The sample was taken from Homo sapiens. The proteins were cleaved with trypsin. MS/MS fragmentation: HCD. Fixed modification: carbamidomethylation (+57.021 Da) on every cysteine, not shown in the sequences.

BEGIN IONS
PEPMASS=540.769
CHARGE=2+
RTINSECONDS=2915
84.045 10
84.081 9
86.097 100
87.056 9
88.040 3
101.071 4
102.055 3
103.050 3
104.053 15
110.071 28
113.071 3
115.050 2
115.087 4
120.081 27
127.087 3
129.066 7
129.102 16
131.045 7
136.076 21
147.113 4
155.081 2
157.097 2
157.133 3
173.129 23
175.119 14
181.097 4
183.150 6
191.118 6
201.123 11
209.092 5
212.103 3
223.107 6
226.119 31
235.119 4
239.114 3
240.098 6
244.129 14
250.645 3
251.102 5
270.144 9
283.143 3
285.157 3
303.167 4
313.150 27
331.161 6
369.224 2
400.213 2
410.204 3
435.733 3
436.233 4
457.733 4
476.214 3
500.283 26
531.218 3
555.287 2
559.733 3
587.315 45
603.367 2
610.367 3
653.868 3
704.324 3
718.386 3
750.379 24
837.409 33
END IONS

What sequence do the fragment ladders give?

With a charge of 2+, the precursor at m/z 540.769 amounts to 1079.523 Da as a neutral molecule.

Beginning at water plus a proton (19.018), read the y ions from the C-terminus:
y1 175.119: +156.101 = R
y? 500.283: +325.164 = residues left unassigned
y? 587.315: +87.032 = S
y? 750.379: +163.064 = Y
y? 837.409: +87.030 = S
The gap from the last y ion to the whole peptide (MH+) is 243.12, which corresponds to possibly D + K, or R + S (order not shown)

The b ions, taken from the N-terminus, build up from a proton (1.007):
b1 131.045: +130.038 = S with the terminal +43.01
b2 244.129: +113.084 = L/I
b3 331.161: +87.032 = S

These steps get as far as [Carbamyl]-SLSYS[gap 325.164]R, leaving the gaps open. Read L as L or I.

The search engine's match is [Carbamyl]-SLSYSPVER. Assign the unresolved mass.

- PVE: calculated 325.164, observed 325.164
Its calculated mass is 1079.525 Da, and the precursor gives 1079.523.

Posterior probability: 99%
Marked peaks: [(84.045, "imm(E-H2O)"), (86.097, "imm(L/I)"), (102.055, "imm(E)"), (103.050, "a1+"), (131.045, "b1+"), (136.076, "imm(Y)"), (173.129, "internal-LS-CO"), (175.119, "y1+"), (201.123, "internal-LS"), (223.107, "internal-SY-CO"), (226.119, "b2-H2O+"), (244.129, "b2+"), (250.645, "y4++"), (251.102, "internal-SY"), (285.157, "y5-H2O++"), (303.167, "a3+"), (313.150, "b3-H2O+"), (331.161, "b3+"), (410.204, "y7-H2O++"), (476.214, "b4-H2O+"), (500.283, "y4+"), (587.315, "y5+"), (750.379, "y6+"), (837.409, "y7+")]